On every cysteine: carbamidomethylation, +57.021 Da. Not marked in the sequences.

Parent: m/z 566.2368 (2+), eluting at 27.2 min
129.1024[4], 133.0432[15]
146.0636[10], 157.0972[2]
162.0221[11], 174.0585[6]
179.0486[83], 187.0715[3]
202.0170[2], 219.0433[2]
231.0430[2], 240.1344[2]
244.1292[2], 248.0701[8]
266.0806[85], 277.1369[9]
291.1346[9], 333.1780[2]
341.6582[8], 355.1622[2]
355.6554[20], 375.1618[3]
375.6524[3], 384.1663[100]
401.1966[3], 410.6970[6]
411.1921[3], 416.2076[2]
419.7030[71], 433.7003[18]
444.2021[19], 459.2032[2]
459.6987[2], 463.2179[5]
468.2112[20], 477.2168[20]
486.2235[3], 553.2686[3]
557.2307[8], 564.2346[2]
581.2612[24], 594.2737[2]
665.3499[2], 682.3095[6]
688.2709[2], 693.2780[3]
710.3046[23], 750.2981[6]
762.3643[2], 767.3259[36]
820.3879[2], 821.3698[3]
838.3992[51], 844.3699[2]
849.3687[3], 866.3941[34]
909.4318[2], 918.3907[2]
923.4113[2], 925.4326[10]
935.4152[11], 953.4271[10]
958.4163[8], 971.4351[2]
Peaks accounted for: 179.0486 (y1); 266.0806 (y2); 688.2709 (y6); 844.3699 (y7); 958.4163 (y8); 174.0585 (b1); 444.2021 (b3); 581.2612 (b4); 291.1346 (b4++); 710.3046 (b5); 355.6554 (b5++); 767.3259 (b6); 384.1663 (b6++); 866.3941 (b7); 433.7003 (b7++); 953.4271 (b8); 477.2168 (b8++); 248.0701 (y2-H2O); 564.2346 (b4-NH3); 693.2780 (b5-NH3); 750.2981 (b6-NH3); 375.1618 (b6-H2O++); 375.6524 (b6-NH3++); 849.3687 (b7-NH3); 935.4152 (b8-H2O); 468.2112 (b8-H2O++); 146.0636 (a1); 416.2076 (a3); 553.2686 (a4); 682.3095 (a5); 838.3992 (a7); 925.4326 (a8); 557.2307 (precursor-H2O++); 129.1024 (int(GV-CO)); 157.0972 (int(GV)); 187.0715 (int(EG)); 244.1292 (int(GVS)); 133.0432 (imm. C(cam))
Call: [Acetyl]-MNRHEGVSC
P(correct): 0.99
Modifications: acetylation on the N-terminus
Formula: C43H70N16O16S2
Mass error: -0.6 ppm
Share of listed intensity explained: 81%
Protein: RING-type E3 ubiquitin transferase (LOC113499596, A0A7E5W6Q4)
Position in protein: 1-9
Measured neutral mass: 1130.459 Da
Stretches of unproven order: none

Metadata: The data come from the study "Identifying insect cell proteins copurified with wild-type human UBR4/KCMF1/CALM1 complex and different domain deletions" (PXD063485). Sample species: Trichoplusia ni. enzyme=Asp-N. Which instrument and fragmentation? Orbitrap Exploris 480 and HCD.